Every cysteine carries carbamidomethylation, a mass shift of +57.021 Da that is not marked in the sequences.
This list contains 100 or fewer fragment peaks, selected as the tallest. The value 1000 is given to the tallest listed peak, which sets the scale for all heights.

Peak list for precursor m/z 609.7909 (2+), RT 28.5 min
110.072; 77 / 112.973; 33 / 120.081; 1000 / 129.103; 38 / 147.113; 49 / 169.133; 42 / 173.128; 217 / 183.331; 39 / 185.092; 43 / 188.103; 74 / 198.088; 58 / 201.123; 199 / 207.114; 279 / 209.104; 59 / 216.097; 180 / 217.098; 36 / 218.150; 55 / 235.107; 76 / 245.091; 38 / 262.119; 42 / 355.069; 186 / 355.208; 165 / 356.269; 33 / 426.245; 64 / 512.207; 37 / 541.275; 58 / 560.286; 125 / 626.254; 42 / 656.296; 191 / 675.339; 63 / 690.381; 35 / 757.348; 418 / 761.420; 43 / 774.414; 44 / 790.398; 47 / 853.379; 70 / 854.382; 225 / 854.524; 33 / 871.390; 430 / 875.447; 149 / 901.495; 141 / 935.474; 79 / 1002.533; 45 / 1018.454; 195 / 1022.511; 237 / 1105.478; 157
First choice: LSFNTDDAHAK
ID confidence: 99%
Other possibilities: none close
Chemical formula: C52H79N15O19 | Theoretical neutral mass: 1217.5677 Da | Precursor mass error: -0.3 ppm | Explained intensity: 68% | Bonds covered: 9 of 10 | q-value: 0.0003 | From protein: ABC transporter substrate-binding protein (BKP66_04025, A0AAP7TCT3) | Position in protein: 392-402 | Precursor neutral mass: 1217.567 Da
Peak identities: 110.072 [imm H], 120.081 [imm F], 129.103 [y1-H2O], 147.113 [y1], 173.128 [a2], 188.103 [NT-CO internal], 198.088 [NT-H2O internal], 201.123 [b2], 207.114 [SF-CO internal], 209.104 [AH internal], 216.097 [NT internal], 217.098 [SF-H2O internal], 218.150 [y2], 235.107 [SF internal], 262.119 [FN internal], 355.208 [y3], 426.245 [y4], 541.275 [y5], 656.296 [y6], 757.348 [y7], 853.379 [y8-H2O], 871.390 [y8], 1018.454 [y9]

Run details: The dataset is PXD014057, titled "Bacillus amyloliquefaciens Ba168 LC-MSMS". Organism: Bacillus amyloliquefaciens. Sample details: strain: Ba168 (CGMCC 6462); material: culture supernatant proteins; medium: inorganic nitrogen medium (glucose, ammonium sulfate); time: 72 h; extract: ammonium sulfate precipitate, tryptic digest. Digestion protease: trypsin. Instrument | Q Exactive.